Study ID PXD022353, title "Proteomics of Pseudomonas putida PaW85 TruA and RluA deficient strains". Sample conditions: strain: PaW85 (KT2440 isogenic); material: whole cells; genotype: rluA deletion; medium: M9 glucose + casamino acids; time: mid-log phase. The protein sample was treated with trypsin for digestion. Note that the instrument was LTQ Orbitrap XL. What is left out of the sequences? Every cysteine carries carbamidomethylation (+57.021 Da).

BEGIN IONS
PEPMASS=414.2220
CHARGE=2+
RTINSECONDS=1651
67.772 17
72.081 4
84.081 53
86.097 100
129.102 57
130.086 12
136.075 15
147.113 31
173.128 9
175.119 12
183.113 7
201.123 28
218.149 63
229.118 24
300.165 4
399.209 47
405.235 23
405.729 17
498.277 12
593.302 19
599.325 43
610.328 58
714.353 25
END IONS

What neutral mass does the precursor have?
It comes to 826.429 Da, via (m/z − 1.00728) × 2.

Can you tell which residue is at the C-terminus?
Arginine, symbol R.

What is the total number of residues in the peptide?
7 residues.

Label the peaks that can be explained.
175.119 (y1), 399.209 (y3), 498.277 (y4), 599.325 (y5), 300.165 (y5++), 714.353 (y6), 229.118 (b2), 201.123 (a2), 72.081 (V immonium), 86.097 (L/I immonium)

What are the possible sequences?
LDTVSHR
Estimated confidence: very high, 99%
Could also be: n/a

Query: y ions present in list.
y1, y3, y4, y5 and y6.

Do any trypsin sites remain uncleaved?
Zero missed sites.

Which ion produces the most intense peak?
The ion L/I immonium gives the peak at m/z 86.097; it corresponds to the immonium ion of leucine or isoleucine.